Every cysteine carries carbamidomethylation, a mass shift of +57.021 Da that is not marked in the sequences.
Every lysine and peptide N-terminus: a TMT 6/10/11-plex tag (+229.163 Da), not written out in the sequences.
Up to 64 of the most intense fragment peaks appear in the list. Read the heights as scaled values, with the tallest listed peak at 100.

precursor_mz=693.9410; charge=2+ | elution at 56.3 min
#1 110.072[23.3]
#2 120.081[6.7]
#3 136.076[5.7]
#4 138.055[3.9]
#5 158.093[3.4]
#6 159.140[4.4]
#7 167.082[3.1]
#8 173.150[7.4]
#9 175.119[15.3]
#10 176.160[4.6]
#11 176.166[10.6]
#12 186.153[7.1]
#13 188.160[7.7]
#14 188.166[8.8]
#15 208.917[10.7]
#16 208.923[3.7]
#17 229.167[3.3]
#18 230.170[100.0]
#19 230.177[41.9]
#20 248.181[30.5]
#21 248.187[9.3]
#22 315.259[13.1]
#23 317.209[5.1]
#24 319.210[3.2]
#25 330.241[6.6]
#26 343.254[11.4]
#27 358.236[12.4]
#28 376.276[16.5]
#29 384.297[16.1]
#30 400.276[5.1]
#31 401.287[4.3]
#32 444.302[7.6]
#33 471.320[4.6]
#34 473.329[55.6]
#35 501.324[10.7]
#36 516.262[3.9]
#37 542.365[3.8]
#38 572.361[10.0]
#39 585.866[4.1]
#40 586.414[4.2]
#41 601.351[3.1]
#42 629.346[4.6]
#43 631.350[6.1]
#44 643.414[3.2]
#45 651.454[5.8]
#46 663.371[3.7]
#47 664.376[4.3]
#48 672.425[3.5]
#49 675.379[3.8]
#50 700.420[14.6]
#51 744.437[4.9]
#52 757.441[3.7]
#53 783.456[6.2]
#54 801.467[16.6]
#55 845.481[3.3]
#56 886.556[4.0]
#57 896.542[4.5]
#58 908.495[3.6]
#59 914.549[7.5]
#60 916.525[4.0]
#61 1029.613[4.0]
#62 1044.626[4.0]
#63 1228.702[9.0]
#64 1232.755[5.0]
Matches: {"ITGAQTLPK": "very strong, 99%"}
Modifications: only the fixed ones
Precursor error: +1.9 ppm
Intensity explained: 45%
Cleavages seen: 8 of 8
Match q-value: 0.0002
Protein: Volume-regulated anion channel subunit LRRC8D (LRRC8D, Q7L1W4)
Position in protein: 228-236
Measured neutral mass: 1385.867 Da
Order taken from the database: none
Assignments:
y1: 376.276
y2: 473.329
y3: 586.414
y6: 886.556
y8: 1044.626
b1: 343.254
b2: 444.302
b3: 501.324
b4: 572.361
b5: 700.420
b6: 801.467
b7: 914.549
b6-H2O: 783.456
b7-H2O: 896.542
a1: 315.259
a5: 672.425
cleaved tag: 230.170

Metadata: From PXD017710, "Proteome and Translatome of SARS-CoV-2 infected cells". Sample from Homo sapiens. Sample details: run type: fraction series; material: cells; fraction: 6. Digestion: trypsin. For these measurements the instrument was Q Exactive HF and fragmentation was done by HCD.